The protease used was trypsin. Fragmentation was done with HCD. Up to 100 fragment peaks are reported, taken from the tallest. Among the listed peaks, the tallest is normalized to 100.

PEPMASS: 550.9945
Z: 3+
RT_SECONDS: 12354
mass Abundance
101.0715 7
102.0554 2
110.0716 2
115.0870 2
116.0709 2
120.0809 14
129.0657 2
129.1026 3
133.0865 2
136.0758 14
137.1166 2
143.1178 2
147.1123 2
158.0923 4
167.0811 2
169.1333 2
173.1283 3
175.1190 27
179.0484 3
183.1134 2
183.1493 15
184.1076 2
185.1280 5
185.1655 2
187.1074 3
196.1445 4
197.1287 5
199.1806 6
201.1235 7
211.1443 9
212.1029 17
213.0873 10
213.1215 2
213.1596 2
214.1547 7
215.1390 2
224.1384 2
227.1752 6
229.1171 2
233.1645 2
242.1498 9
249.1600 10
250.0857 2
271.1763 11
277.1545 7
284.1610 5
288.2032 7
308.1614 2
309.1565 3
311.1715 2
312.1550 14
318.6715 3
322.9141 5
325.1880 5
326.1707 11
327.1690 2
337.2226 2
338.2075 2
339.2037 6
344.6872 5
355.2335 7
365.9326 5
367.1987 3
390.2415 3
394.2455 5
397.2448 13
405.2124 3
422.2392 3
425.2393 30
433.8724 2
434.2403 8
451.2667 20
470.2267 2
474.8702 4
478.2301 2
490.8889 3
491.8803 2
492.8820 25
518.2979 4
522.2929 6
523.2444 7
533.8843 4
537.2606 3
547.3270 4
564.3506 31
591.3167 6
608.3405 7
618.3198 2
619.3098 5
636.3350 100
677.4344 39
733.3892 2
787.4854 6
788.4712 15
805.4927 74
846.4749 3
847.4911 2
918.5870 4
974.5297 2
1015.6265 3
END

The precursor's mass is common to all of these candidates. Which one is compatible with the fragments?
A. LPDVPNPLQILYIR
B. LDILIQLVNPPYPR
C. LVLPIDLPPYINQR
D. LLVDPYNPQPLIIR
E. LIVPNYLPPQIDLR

Answer A: LPDVPNPLQILYIR.

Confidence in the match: 98%
Labelled peaks: 175.1190 (y1 +R); 288.2032 (y2 +I); 451.2667 (y3 +Y); 564.3506 (y4 +L); 677.4344 (y5 +I); 805.4927 (y6 +Q); 1015.6265 (y8 +PL); 211.1443 (b2 +LP); 326.1707 (b3 +D); 425.2393 (b4 +V); 522.2929 (b5 +P); 636.3350 (b6 +N); 733.3892 (b7 +P); 846.4749 (b8 +L); 974.5297 (b9 +Q); 158.0923 (y1-NH3); 271.1763 (y2-NH3); 434.2403 (y3-NH3); 547.3270 (y4-NH3); 788.4712 (y6-NH3); 308.1614 (b3-H2O); 618.3198 (b6-H2O); 619.3098 (b6-NH3); 183.1493 (a2); 397.2448 (a4); 608.3405 (a6); 169.1333 (int VP-CO); 184.1076 (int PN-CO); 197.1287 (int VP); 199.1806 (int IL-CO); 212.1029 (int PN); 213.0873 (int PD); 214.1547 (int LQ-CO); 227.1752 (int IL); 242.1498 (int LQ); 249.1600 (int LY-CO); 277.1545 (int LY); 309.1565 (int PNP); 311.1715 (int VPN); 312.1550 (int PDV); 325.1880 (int NPL); 339.2037 (int PLQ); 355.2335 (int LQI); 390.2415 (int ILY); 422.2392 (int PNPL); 518.2979 (int QILY); 101.0715 (imm(Q)); 136.0758 (imm(Y))